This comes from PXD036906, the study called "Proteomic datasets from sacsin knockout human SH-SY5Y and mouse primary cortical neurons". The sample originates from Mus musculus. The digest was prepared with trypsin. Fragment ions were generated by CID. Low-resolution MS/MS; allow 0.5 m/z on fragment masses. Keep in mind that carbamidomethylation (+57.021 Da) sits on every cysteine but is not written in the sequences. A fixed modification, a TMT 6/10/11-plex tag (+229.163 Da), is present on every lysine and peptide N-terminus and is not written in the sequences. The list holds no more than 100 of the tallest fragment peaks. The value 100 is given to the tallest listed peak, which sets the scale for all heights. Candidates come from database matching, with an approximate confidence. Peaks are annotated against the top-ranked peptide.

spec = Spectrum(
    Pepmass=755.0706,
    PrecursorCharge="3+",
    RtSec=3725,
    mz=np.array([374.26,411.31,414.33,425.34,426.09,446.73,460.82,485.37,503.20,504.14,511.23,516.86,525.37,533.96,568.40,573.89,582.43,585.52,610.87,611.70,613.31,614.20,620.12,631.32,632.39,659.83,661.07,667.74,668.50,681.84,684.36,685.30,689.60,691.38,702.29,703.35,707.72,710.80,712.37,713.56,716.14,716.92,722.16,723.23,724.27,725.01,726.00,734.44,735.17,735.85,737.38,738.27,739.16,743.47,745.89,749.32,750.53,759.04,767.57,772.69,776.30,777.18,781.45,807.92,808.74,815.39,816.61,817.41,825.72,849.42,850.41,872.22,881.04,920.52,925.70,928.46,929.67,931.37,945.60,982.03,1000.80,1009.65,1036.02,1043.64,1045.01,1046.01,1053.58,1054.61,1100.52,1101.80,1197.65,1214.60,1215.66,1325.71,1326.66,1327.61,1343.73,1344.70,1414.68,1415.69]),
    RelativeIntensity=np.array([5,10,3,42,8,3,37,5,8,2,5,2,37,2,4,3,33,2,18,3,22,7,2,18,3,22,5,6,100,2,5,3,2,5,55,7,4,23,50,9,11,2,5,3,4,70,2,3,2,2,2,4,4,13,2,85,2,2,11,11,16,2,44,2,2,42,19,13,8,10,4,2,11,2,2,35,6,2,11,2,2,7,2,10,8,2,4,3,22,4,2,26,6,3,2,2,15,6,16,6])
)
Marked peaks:
* 374.26 = y3
* 414.33 = b2
* 425.34 = b6^2
* 460.82 = b7^2
* 485.37 = b3
* 503.20 = y4
* 504.14 = y4 M+1
* 525.37 = b8^2
* 582.43 = b9^2
* 610.87 = b10^2
* 613.31 = b4
* 631.32 = y5
* 632.39 = y5 M+1
* 659.83 = b11-NH3^2 or b11-H2O^2
* 668.50 = b11^2
* 702.29 = y6
* 703.35 = y6 M+1
* 707.72 = y13^2
* 712.37 = b5
* 713.56 = b5 M+1
* 725.01 = b12^2
* 749.32 = precursor-H2O^3
* 767.57 = y14-H2O^2
* 776.30 = y14^2
* 781.45 = b13^2
* 815.39 = y7
* 825.72 = y15^2
* 849.42 = b6
* 850.41 = b6 M+1
* 881.04 = b15^2 or y16-H2O^2
* 920.52 = b7
* 928.46 = y8
* 945.60 = b16^2
* 1009.65 = b17^2
* 1043.64 = y9
* 1045.01 = b18^2
* 1100.52 = y10
* 1214.60 = y11
* 1215.66 = y11 M+1
* 1343.73 = y12
* 1344.70 = y12 M+1
* 1414.68 = y13
* 1415.69 = y13 M+1
Best hit: AIAQVHAENGDIIAQEQAR
Match confidence: 0.99
Modifications: only the fixed ones; Mass error: -0.9 ppm; Matched intensity: 79%; Bonds covered: 17 of 18; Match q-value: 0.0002; Species: Mus musculus; Precursor neutral mass: 2262.190 Da; Termini: one end was not made by the enzyme; Order taken from the database: A1-I2